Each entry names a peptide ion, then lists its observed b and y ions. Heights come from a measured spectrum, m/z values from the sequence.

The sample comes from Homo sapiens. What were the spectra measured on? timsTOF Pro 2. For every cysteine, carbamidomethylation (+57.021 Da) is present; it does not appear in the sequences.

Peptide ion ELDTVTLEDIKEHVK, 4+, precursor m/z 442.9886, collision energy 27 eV
320.692 541 y5^2+
358.161 512 b3
377.235 650 y6^2+
459.209 378 b4
499.269 999 y8^2+
512.283 450 y4
555.811 676 y9^2+
558.277 370 b5
606.335 570 y10^2+
640.378 443 y5
753.462 392 y6
868.489 458 y7
997.531 341 y8

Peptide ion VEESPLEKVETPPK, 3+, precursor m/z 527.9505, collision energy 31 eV
244.166 495 y2
341.218 821 y3
442.266 471 y4
542.246 389 b5
569.329 963 y10^2+
571.309 333 y5
612.845 999 y11^2+
670.377 689 y6
677.367 504 y12^2+
741.888 412 y13^2+
798.472 435 y7
912.467 214 b8
927.515 465 y8
1040.599 76 y9
1137.651 218 y10

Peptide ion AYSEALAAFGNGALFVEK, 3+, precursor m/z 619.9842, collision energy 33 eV
276.155 270 y2
322.140 167 b3
375.224 339 y3
451.182 268 b4
522.219 704 b5
522.292 999 y4
541.287 275 y10^2+
635.304 331 b6
635.376 659 y5
706.341 531 b7
706.413 298 y6
763.435 375 y7
777.378 676 b8
877.478 348 y8
934.499 466 y9
981.468 196 b10
1081.568 243 y10
1152.605 239 y11
1223.642 175 y12
1336.726 192 y13

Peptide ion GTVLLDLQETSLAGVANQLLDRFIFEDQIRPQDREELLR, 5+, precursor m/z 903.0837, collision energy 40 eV
258.145 446 b3
371.229 436 b4
484.313 328 b5
599.340 439 b6
659.372 259 y5
712.424 446 b7
776.931 733 y12^2+
840.483 277 b8
969.525 315 b9
1058.559 999 y8
1284.705 926 b24^2+

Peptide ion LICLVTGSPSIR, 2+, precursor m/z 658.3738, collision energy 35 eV
227.175 227 b2
387.206 511 b3
472.288 267 y4
500.290 402 b4
559.320 282 y5
599.359 271 b5
616.341 297 y6
700.406 202 b6
717.389 999 y7
816.457 460 y8
844.460 225 b8
929.541 265 y9
1089.572 242 y10

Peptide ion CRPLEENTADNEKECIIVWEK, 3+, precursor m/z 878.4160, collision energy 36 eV
317.139 999 b2
462.235 402 y3
500.729 620 b8^2+
561.303 304 y4
602.823 199 y9^2+
656.318 355 b5
674.387 222 y5
715.304 804 b12^2+
724.366 796 y11^2+
781.880 539 y12^2+
785.361 336 b6
787.471 402 y6
843.873 929 b14^2+
899.404 519 b7
947.502 390 y7
1000.452 351 b8
1071.489 351 b9
1076.544 258 y8
1086.507 371 b18^2+
1204.639 328 y9
1300.559 620 b11

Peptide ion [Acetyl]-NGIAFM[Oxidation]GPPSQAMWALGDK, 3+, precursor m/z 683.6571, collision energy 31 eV
262.140 957 y2
319.161 999 y3
432.245 745 y4
503.282 612 y5
689.362 472 y6
820.402 696 y7
891.439 648 y8
1019.498 394 y9
1106.530 321 y10

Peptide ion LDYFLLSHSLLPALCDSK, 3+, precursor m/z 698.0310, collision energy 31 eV
392.182 493 b3
395.692 999 y7^2+
452.234 845 y8^2+
509.202 613 y4
538.774 420 b9^2+
539.250 420 b4
595.316 673 b10^2+
622.286 738 y5
652.334 394 b5
693.324 377 y6
720.879 570 y13^2+
777.421 107 y14^2+
790.376 664 y7
792.445 695 b14^2+
850.956 493 y15^2+
852.450 558 b7
903.460 261 y8
932.487 536 y16^2+
990.001 523 y17^2+
1076.541 489 b9
1189.625 330 b10
1302.709 193 b11

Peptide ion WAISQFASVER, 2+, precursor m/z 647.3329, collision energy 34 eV
258.124 999 b2
371.208 493 b3
403.230 986 y3
458.240 809 b4
490.262 619 y4
561.299 525 y5
708.367 632 y6
804.404 215 b7
836.426 683 y7
923.458 771 y8
1036.542 664 y9
1107.579 588 y10

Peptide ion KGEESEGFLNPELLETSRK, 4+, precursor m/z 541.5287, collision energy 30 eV
246.150 661 y4^2+
390.246 382 y3
423.756 453 y7^2+
444.209 532 b4
488.277 999 y8^2+
491.294 631 y4
531.241 402 b5
536.803 829 y9^2+
546.254 211 b10^2+
593.825 164 y10^2+
620.336 521 y5
660.284 368 b6
717.305 324 b7
723.901 269 y12^2+
733.420 470 y6
752.412 440 y13^2+
846.504 286 y7
864.373 399 b8
930.947 266 b17^2+
975.547 280 y8
977.457 477 b9
1072.600 273 y9
1091.500 593 b10

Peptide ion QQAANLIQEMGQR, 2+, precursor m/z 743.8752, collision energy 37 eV
257.124 906 b2
328.162 644 b3
360.199 710 y3
399.199 660 b4
491.239 840 y4
513.242 437 b5
620.282 999 y5
626.326 655 b6
748.341 699 y6
861.425 682 y7
974.509 644 y8
1088.552 333 y9
1127.551 606 b10
1159.589 950 y10
1230.626 470 y11

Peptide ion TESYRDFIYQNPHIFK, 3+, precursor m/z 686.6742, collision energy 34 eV
544.324 958 y4
637.294 742 b5
641.377 485 y5
755.420 824 y6
883.478 707 y7
899.389 648 b7
914.462 999 y14^2+
1012.473 181 b8
1046.542 590 y8

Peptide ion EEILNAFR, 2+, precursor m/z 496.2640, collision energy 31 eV
259.092 165 b2
322.187 243 y2
372.177 256 b3
393.224 425 y3
507.267 737 y4
620.352 999 y5
733.436 440 y6
862.478 103 y7